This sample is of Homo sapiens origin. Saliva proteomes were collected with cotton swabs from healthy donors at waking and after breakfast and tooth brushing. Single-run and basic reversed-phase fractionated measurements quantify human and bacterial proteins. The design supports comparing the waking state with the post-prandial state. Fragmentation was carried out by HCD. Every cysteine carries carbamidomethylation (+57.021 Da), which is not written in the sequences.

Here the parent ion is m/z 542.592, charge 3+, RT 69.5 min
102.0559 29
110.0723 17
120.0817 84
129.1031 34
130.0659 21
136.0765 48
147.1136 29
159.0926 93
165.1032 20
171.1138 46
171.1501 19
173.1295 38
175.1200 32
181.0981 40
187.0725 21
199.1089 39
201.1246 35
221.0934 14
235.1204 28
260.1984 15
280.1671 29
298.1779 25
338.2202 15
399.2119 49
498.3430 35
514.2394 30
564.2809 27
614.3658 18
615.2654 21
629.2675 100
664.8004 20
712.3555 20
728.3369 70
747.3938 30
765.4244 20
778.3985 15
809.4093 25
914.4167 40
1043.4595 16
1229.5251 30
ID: PTVVGEEWVDDHSR
Match confidence: confident
Not ruled out: none close
Formula: C70H104N20O25
Theoretical neutral mass: 1624.7481 Da
From protein: Cornulin (CRNN, Q9UBG3)
Position in protein: 435-448
Protein's organism: Homo sapiens
Order taken from the database: P1-T2, G5-E6, H12-S13
Peak annotations: 175.1200 is y(1), 399.2119 is y(3), 514.2394 is y(4), 629.2675 is y(5), 728.3369 is y(6), 914.4167 is y(7), 1043.4595 is y(8), 1229.5251 is y(10), 615.2654 is y(10)++, 664.8004 is y(11)++, 199.1089 is b(2), 298.1779 is b(3), 712.3555 is b(7), 181.0981 is b(2)-H2O, 280.1671 is b(3)-H2O, 171.1138 is a(2), 173.1295 is internal-TV-CO, 187.0725 is internal-GE, 201.1246 is internal-TV, 102.0559 is imm E, 110.0723 is imm H, 159.0926 is imm W